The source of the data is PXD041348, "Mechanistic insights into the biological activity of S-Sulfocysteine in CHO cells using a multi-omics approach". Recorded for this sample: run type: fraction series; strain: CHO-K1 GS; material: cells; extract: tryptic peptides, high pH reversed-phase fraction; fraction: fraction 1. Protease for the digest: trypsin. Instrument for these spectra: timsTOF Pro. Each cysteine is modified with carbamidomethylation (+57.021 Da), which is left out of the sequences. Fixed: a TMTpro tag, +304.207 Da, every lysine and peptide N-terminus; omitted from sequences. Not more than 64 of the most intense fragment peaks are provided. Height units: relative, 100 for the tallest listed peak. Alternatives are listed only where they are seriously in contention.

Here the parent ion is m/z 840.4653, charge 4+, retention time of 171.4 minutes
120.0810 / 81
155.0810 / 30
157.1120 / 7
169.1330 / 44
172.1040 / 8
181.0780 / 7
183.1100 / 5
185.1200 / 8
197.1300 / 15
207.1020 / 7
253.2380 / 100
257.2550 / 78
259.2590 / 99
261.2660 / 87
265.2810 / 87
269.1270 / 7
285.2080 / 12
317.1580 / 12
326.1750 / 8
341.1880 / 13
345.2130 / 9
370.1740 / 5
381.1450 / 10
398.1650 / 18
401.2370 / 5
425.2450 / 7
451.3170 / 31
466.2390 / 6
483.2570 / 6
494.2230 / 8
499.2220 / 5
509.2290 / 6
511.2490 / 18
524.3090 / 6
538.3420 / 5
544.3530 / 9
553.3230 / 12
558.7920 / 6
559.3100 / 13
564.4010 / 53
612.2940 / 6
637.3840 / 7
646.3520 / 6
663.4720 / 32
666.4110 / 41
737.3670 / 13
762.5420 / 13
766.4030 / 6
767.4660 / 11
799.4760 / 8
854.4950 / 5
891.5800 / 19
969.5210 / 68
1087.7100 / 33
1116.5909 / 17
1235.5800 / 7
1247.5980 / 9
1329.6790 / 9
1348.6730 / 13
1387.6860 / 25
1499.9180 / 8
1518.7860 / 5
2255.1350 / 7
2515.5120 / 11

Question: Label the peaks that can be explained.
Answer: 120.0810 (Imm-F); 370.1740 (int TPGN); 398.1650 (int PGNE); 451.3170 (y1); 511.2490 (int PGNEI); 524.3090 (int PVEVV); 544.3530 (y7++); 553.3230 (b2); 564.4010 (y2); 663.4720 (y3); 666.4110 (b3); 762.5420 (y4); 767.4660 (b4); 799.4760 (y12++); 854.4950 (b5); 891.5800 (y5); 969.5210 (b6); 1087.7100 (y7); 1116.5909 (b7); 1348.6730 (b9); 1387.6860 (b10-H2O); 1518.7860 (b11); 2255.1350 (b19-NH3)

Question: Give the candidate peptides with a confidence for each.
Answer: TFITSDFMTGIAATPGNEIPVEVVLK
Confidence in the match: confident
Runners-up: none close

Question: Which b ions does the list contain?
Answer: b2, b3, b4, b5, b6, b7, b9 and b11.